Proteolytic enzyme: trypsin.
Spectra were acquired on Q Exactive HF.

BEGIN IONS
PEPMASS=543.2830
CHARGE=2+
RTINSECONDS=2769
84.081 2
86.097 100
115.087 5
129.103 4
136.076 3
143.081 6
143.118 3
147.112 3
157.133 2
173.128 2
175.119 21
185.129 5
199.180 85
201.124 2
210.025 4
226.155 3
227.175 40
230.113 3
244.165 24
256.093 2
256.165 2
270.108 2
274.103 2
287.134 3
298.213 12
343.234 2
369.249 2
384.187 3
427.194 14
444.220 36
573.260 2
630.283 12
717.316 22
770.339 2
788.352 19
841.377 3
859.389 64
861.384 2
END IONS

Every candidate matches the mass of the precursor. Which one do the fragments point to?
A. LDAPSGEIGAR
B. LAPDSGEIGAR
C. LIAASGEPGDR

Candidate C. Matches among the b and y ions: 1 for A, 2 for B and 11 for C.

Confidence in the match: 99%
Annotation:
mz,ion
86.097,imm(L/I)
115.087,internal AA-CO
143.081,internal AA
157.133,internal IA-CO
175.119,y1
185.129,internal IA
199.180,a2
227.175,b2
230.113,internal AAS
256.093,internal SGE-H2O
256.165,internal IAA
270.108,internal PGD
274.103,internal SGE
287.134,y5++
298.213,b3
369.249,b4
427.194,y4-NH3
444.220,y4
573.260,y5
630.283,y6
717.316,y7
770.339,y8-H2O
788.352,y8
841.377,y9-H2O
859.389,y9